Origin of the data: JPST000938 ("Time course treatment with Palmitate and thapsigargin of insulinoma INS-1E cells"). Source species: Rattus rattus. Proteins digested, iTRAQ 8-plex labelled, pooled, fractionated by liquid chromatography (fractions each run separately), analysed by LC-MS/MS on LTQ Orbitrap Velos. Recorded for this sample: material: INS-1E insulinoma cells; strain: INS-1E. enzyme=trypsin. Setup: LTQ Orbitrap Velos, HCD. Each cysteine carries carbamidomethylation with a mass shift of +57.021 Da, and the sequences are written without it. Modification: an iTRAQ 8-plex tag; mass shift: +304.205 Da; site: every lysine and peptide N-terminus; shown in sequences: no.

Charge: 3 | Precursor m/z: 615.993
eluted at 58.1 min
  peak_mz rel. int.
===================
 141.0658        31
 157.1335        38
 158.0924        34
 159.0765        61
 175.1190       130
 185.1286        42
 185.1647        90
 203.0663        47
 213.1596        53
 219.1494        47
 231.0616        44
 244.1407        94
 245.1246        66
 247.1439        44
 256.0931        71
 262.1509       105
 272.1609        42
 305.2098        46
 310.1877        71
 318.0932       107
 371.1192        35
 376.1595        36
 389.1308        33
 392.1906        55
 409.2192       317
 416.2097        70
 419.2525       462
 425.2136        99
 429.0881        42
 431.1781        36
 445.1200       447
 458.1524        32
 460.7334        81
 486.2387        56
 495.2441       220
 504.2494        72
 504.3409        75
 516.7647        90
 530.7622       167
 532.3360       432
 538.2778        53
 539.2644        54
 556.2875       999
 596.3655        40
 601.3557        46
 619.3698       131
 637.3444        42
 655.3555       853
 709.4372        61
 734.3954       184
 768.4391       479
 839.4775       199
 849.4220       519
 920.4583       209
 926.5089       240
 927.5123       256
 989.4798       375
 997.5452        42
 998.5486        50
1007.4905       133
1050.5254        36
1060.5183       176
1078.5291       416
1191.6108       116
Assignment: NLSDDASALVFFSR
P(correct): 0.99
Modifications: only the fixed ones; Backbone bonds with an ion: 13 of 13; Measured neutral mass: 1844.957 Da
Peak assignments: 141.0658 = int(AS-H2O) | 157.1335 = int(AL-CO) | 158.0924 = y1-NH3 | 159.0765 = int(AS) | 175.1190 = y1 | 185.1286 = int(AL) | 185.1647 = int(LV-CO) | 203.0663 = int(SD) | 213.1596 = int(LV) | 219.1494 = int(VF-CO) | 231.0616 = int(DD) | 244.1407 = y2-H2O | 245.1246 = y2-NH3 | 247.1439 = int(VF) | 262.1509 = y2 | 272.1609 = int(SAL) | 305.2098 = intact tag | 318.0932 = int(SDD) | 389.1308 = int(SDDA) | 392.1906 = y3-NH3 | 409.2192 = y3 | 419.2525 = b1 | 431.1781 = int(LSDD) | 504.3409 = a2 | 532.3360 = b2 | 538.2778 = y4-H2O | 539.2644 = y4-NH3 | 556.2875 = y4 | 601.3557 = b3-H2O | 619.3698 = b3 | 637.3444 = y5-H2O | 655.3555 = y5 | 734.3954 = b4 | 768.4391 = y6 | 839.4775 = y7 | 849.4220 = b5 | 920.4583 = b6 | 926.5089 = y8 | 927.5123 = y8 13C | 989.4798 = b7-H2O | 997.5452 = y9 | 998.5486 = y9 13C | 1007.4905 = b7 | 1050.5254 = a8 | 1060.5183 = b8-H2O | 1078.5291 = b8 | 1191.6108 = b9